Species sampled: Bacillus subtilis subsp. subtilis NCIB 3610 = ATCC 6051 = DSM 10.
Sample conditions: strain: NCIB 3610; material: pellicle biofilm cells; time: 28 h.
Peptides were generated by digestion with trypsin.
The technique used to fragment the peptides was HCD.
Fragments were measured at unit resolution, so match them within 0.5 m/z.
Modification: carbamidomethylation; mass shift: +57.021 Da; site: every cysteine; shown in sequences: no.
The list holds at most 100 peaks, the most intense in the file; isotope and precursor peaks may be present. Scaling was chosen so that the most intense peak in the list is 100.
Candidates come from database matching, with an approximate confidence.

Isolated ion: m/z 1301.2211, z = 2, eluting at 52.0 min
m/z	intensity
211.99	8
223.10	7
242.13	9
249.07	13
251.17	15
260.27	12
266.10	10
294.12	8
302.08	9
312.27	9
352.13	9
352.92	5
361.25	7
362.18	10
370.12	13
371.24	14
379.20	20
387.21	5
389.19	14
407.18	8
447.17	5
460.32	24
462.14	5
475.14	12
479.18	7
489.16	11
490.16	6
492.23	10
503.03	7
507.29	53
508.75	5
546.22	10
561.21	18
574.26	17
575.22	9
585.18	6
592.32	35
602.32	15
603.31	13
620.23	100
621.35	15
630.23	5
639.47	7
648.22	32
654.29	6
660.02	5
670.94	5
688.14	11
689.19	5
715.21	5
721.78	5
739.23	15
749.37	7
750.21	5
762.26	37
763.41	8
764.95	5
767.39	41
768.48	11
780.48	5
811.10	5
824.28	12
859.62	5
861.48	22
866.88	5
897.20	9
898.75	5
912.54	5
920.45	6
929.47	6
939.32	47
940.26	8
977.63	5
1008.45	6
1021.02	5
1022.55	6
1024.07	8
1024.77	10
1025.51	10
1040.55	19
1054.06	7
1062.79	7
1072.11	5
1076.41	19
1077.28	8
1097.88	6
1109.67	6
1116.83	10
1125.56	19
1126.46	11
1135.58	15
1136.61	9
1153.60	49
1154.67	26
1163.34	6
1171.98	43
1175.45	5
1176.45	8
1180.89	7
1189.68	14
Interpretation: KLQHIFGDTIIPLTYVNSTAEIK
Estimated confidence: confident, 99%
Other contenders: none in contention
Elemental formula: C120H193N29O35 | Precursor error: +2.4 ppm | Matched intensity: 60% | Bond coverage: 17 of 22 | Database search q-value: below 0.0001 | Source protein: Quinolinate synthase (nadA, Q9KWZ1) | Protein positions: 127-149 | Organism: Bacillus subtilis | Precursor neutral mass: 2600.428 Da | Order not shown by the fragments: K1-L2, I11-L13, T14-Y15, I22-K23
Fragment ions:
| m/z | ion |
|---|---|
| 620.23 | b5 |
| 507.29 | b4 |
| 1153.60 | b10 |
| 939.32 | b8 |
| 1171.98 | b21++ or y21-H2O++ |
| 767.39 | b6 |
| 762.26 | y7 |
| 592.32 | a5 |
| 648.22 | y6 |
| 1154.67 | b10 isotope |
| 460.32 | y4 |
| 861.48 | y8 |
| 1125.56 | y10 |
| 1040.55 | b9 |
| 561.21 | y5 |
| 621.35 | b5 isotope |
| 602.32 | b5-H2O |
| 1135.58 | b10-H2O |
| 371.24 | y3-H2O |
| 389.19 | y3 |
| 370.12 | b3 |
| 260.27 | y2 |
| 824.28 | b7 |
| 489.16 | b4-H2O |
| 1126.46 | y10 isotope |
| 768.48 | b6 isotope |
| 1116.83 | y20++ |
| 352.13 | b3-H2O |
| 242.13 | b2 |
| 940.26 | b8 isotope |
| 763.41 | y7 isotope |
| 479.18 | a4 |
| 749.37 | b6-H2O |
| 1022.55 | b9-H2O |
| 630.23 | y6-H2O |